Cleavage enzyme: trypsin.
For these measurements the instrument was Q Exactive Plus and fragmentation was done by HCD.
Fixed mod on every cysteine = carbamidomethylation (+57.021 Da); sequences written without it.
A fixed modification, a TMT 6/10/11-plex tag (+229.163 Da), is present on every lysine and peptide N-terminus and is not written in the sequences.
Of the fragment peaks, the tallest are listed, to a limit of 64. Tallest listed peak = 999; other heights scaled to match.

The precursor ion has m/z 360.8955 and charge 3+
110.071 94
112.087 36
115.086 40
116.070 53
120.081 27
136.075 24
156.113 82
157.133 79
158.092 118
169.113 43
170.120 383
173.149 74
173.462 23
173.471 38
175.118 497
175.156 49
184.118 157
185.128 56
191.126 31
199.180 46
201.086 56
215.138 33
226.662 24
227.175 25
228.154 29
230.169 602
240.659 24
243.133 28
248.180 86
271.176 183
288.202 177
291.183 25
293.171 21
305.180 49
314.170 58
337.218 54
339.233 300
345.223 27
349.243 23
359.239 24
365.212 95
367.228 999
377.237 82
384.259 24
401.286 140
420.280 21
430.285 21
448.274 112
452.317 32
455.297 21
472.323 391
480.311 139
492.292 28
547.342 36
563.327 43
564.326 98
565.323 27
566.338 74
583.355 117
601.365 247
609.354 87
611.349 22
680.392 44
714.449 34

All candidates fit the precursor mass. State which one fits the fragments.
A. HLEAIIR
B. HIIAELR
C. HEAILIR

A, sequence HLEAIIR. Totals of matched b and y ions: 13 for A, 8 for B and 7 for C.

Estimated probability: 99%
Annotation: 110.071 immonium H | 112.087 immonium R-NH3 | 157.133 int(AI-CO) | 158.092 y1-NH3 | 175.118 y1 | 184.118 b1++ | 185.128 int(AI) | 199.180 int(II-CO) | 201.086 int(EA) | 215.138 int(LE-CO) | 227.175 int(II) | 228.154 y4-NH3++ | 230.169 cleaved tag | 240.659 b2++ | 243.133 int(LE) | 271.176 y2-NH3 | 288.202 y2 | 305.180 b3++ | 314.170 int(LEA) | 339.233 a1 | 367.228 b1 | 384.259 y3-NH3 | 401.286 y3 | 452.317 a2 | 455.297 y4-NH3 | 472.323 y4 | 480.311 b2 | 583.355 y5-H2O | 601.365 y5 | 609.354 b3 | 680.392 b4 | 714.449 y6